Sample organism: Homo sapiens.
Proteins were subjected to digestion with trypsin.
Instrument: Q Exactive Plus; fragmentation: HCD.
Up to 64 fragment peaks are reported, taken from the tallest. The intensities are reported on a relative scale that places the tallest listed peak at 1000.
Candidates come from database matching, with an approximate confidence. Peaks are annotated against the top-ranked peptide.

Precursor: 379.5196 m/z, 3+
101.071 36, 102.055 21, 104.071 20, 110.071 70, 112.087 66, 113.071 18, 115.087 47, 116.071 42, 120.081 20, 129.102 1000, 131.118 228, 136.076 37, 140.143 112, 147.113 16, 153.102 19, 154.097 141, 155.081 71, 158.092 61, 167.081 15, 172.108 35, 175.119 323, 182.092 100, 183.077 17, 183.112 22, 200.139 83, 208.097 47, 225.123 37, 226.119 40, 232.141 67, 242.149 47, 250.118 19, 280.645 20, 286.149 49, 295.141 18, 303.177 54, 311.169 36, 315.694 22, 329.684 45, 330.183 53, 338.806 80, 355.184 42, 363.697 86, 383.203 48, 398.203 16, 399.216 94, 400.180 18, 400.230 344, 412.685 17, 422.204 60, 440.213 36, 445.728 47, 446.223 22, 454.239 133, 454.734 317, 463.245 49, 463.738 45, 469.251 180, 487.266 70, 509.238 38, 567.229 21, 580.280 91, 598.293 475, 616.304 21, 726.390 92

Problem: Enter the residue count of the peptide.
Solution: Residues: 9.

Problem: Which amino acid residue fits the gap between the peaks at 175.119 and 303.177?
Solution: The difference is 128.058, which corresponds to glutamine (Q), residue mass 128.059.

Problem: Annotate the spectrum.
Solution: 175.119 = y1 +R; 303.177 = y2 +Q; 400.230 = y3 +P; 567.229 = y4 +S[+79.9663]; 412.685 = y6++ +KE; 242.149 = b2 +LQ; 158.092 = y1-NH3; 286.149 = y2-NH3; 383.203 = y3-NH3; 469.251 = y4-H3PO4; 598.293 = y5-H3PO4; 726.390 = y6-H3PO4; 363.697 = y6-H3PO4++; 399.216 = y7-H3PO4++; 463.245 = y8-H3PO4++; 225.123 = b2-NH3; 101.071 = immonium Q; 102.055 = immonium E; 112.087 = immonium R-NH3

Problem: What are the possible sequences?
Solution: {"LQAKES[+79.9663]PQR": "99%"}